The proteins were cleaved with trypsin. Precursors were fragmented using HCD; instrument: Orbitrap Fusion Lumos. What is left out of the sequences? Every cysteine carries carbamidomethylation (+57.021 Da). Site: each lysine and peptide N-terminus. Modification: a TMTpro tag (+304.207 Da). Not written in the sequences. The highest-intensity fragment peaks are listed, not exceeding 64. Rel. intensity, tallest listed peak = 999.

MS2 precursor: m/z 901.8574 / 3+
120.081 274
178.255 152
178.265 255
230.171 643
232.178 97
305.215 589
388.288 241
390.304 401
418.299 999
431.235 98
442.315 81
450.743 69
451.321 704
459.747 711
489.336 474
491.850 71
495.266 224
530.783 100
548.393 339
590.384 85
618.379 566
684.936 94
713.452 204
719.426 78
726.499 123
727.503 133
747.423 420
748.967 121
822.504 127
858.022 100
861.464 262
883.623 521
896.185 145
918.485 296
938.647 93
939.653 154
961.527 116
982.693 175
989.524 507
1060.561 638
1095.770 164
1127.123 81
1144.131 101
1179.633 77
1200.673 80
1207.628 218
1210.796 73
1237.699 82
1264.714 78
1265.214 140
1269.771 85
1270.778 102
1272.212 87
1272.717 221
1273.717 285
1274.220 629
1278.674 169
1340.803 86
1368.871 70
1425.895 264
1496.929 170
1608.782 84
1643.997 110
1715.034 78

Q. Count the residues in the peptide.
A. A total of 18 residues.

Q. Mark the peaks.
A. 451.321 y1 | 883.623 y2 | 442.315 y2(2+) | 982.693 y3 | 491.850 y3(2+) | 1095.770 y4 | 548.393 y4(2+) | 1210.796 y5 | 1368.871 y7 | 684.936 y7(2+) | 1425.895 y8 | 713.452 y8(2+) | 1496.929 y9 | 748.967 y9(2+) | 1643.997 y10 | 822.504 y10(2+) | 1715.034 y11 | 858.022 y11(2+) | 418.299 b1 | 489.336 b2 | 618.379 b3 | 747.423 b4 | 861.464 b5 | 918.485 b6 | 989.524 b7 | 1060.561 b8 | 1207.628 b9 | 1278.674 b10 | 1608.782 b14 | 1127.123 b17(2+) | 390.304 a1 | 590.384 a3 | 719.426 a4 | 961.527 a7 | 1179.633 a9 | 896.185 precursor-NH3(3+) | 120.081 immonium F | 305.215 whole tag

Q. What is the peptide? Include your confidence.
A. IAEENGAAFAGGTDLVKK (confidence 0.99)

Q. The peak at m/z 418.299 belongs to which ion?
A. Identity of m/z 418.299: b1 - the first residue (I), charge 1+.

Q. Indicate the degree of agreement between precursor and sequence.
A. The calculated m/z comes out at 901.8548, for an error of +2.9 ppm.

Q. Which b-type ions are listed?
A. b1, b2, b3, b4, b5, b6, b7, b8, b9, b10, b14 and b17.